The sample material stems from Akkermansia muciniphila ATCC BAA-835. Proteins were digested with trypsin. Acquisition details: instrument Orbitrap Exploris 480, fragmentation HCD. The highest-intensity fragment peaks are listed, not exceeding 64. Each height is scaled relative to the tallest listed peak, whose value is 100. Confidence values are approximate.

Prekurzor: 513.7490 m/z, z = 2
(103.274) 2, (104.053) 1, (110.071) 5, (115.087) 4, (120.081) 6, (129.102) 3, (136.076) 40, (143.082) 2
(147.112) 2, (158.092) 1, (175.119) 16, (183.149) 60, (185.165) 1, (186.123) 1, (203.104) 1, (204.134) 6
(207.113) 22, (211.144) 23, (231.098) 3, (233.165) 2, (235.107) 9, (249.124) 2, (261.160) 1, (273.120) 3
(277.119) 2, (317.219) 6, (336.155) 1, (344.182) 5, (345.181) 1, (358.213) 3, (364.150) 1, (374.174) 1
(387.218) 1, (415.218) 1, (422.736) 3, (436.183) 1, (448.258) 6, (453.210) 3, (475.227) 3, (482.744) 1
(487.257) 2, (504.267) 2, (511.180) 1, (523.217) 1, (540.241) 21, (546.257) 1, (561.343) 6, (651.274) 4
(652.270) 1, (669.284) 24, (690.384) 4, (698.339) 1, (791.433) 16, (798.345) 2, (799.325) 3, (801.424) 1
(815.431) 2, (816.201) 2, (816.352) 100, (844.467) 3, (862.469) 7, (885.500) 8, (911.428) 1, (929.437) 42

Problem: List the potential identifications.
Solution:
* PLFESYDR [almost certain, 99%]

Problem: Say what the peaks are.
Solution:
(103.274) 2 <?>, (104.053) 1 <?>, (110.071) 5 <?>, (115.087) 4 <?>, (120.081) 6 <imm. F>, (129.102) 3 <?>, (136.076) 40 <imm. Y>, (143.082) 2 <?>
(147.112) 2 <?>, (158.092) 1 <y1-NH3>, (175.119) 16 <y1>, (183.149) 60 <a2>, (185.165) 1 <?>, (186.123) 1 <?>, (203.104) 1 <?>, (204.134) 6 <?>
(207.113) 22 <?>, (211.144) 23 <b2>, (231.098) 3 <?>, (233.165) 2 <internal-LF-CO>, (235.107) 9 <?>, (249.124) 2 <internal-FE-CO>, (261.160) 1 <internal-LF>, (273.120) 3 <y2-NH3>
(277.119) 2 <internal-FE>, (317.219) 6 <?>, (336.155) 1 <?>, (344.182) 5 <?>, (345.181) 1 <?>, (358.213) 3 <b3>, (364.150) 1 <internal-FES>, (374.174) 1 <?>
(387.218) 1 <?>, (415.218) 1 <?>, (422.736) 3 <?>, (436.183) 1 <y3-NH3>, (448.258) 6 <?>, (453.210) 3 <y3>, (475.227) 3 <?>, (482.744) 1 <?>
(487.257) 2 <b4>, (504.267) 2 <?>, (511.180) 1 <?>, (523.217) 1 <y4-NH3>, (540.241) 21 <y4>, (546.257) 1 <?>, (561.343) 6 <?>, (651.274) 4 <y5-H2O>
(652.270) 1 <?>, (669.284) 24 <y5>, (690.384) 4 <?>, (698.339) 1 <?>, (791.433) 16 <?>, (798.345) 2 <y6-H2O>, (799.325) 3 <y6-NH3>, (801.424) 1 <?>
(815.431) 2 <?>, (816.201) 2 <?>, (816.352) 100 <y6>, (844.467) 3 <?>, (862.469) 7 <?>, (885.500) 8 <?>, (911.428) 1 <y7-H2O>, (929.437) 42 <y7>
Probably co-isolated: YATEIMLGK, 2+, precursor 513.27. Ions: 147.11 [y1], 204.13 [y2], 235.11 [b2], 317.22 [y3], 336.16 [b3], 448.26 [y4], 561.34 [y5], 690.38 [y6], 791.43 [y7], 862.47 [y8]